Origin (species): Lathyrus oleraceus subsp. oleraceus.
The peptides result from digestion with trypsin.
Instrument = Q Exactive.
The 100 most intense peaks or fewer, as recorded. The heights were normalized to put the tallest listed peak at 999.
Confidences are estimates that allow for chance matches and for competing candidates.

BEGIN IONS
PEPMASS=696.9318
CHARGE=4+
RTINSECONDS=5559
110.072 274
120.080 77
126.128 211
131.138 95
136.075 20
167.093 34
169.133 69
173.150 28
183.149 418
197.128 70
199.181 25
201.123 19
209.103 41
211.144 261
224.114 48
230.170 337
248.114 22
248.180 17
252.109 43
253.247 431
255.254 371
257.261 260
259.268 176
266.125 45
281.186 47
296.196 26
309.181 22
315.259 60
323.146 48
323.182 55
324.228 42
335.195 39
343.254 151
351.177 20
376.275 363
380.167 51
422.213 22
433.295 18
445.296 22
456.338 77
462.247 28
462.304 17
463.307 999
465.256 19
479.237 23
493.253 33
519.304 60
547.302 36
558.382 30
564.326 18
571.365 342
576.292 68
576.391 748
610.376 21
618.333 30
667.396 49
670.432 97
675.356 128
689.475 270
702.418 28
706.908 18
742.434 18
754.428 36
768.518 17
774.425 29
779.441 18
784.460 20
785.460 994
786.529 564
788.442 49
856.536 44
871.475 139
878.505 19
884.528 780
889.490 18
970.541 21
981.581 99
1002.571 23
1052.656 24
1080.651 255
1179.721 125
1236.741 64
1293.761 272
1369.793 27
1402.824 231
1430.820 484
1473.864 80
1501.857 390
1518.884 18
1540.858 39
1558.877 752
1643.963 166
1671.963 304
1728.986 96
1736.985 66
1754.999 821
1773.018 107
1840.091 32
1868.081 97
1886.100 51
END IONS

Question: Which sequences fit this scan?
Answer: {"[TMT6plex]-LIDVDVPVVGGHAGITILPLLSK[TMT6plex]": "99%"}

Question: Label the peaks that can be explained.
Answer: [(463.307, "y2+"), (785.460, "b5+"), (1754.999, "b16-H2O+"), (884.528, "b6+"), (1558.877, "b14+"), (576.391, "y3+"), (786.529, "y5+"), (1430.820, "b12+"), (183.149, "int(LP-CO)"), (1501.857, "b13+"), (376.275, "y1+"), (571.365, "b3+"), (230.170, "intact tag"), (1671.963, "b15+"), (110.072, "imm(H)"), (1293.761, "b11+"), (689.475, "y4+"), (211.144, "int(LP)"), (1080.651, "b8+"), (1402.824, "a12+"), (126.128, "reporter ion"), (1643.963, "a15+"), (343.254, "b1+"), (1179.721, "b9+"), (1773.018, "b16+"), (981.581, "b7+"), (1868.081, "b17-H2O+"), (670.432, "b4+"), (131.138, "reporter ion"), (1473.864, "a13+"), (456.338, "b2+"), (197.128, "int(VP)"), (169.133, "int(VP-CO)"), (1236.741, "b10+"), (315.259, "a1+"), (1886.100, "b17+"), (323.146, "int(GGHA)"), (266.125, "int(GHA)"), (856.536, "a6+"), (252.109, "int(GGH)"), (324.228, "int(ILP)"), (209.103, "int(HA)"), (1540.858, "b14-H2O+"), (547.302, "int(PVVGGH)"), (558.382, "y3-H2O+"), (296.196, "int(VPV)"), (1052.656, "a8+"), (445.296, "y2-H2O+"), (351.177, "int(VGGH)"), (201.123, "int(LS)"), (742.434, "b13-H2O++"), (706.908, "b12-H2O++"), (768.518, "y5-H2O+")]